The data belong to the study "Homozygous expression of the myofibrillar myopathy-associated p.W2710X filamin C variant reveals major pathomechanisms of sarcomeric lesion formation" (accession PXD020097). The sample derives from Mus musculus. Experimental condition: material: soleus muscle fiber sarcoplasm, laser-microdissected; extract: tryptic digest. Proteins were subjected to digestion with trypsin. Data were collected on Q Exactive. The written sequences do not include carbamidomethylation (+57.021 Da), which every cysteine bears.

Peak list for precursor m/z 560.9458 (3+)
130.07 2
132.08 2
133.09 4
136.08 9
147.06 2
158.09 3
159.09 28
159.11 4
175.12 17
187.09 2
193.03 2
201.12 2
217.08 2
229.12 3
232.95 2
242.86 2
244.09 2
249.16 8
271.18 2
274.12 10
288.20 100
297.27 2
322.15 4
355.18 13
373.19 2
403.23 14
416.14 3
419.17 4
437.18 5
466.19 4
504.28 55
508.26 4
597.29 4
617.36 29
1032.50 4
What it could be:
  VSWYLDGNEITDLR (confident)
Modifications: none | Formula: C75H113N19O25 | Calculated monoisotopic mass: 1679.8155 Da | Matched intensity: 87% | Bonds covered: 7 of 13 | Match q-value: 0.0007 | Neutral mass: 1679.816 Da
Interpreted peaks:
288.20,y2
504.28,y4
617.36,y5
159.09,imm. W
175.12,y1
403.23,y3
355.18,b3-18
274.12,internal SW
136.08,imm. Y
437.18,internal SWY
1032.50,y9
419.17,internal SWY-18
159.11,a2
229.12,internal LD
158.09,y1-17
416.14,internal DGNE
373.19,b3
201.12,internal LD-28
271.18,y2-17
244.09,internal NE
217.08,internal TD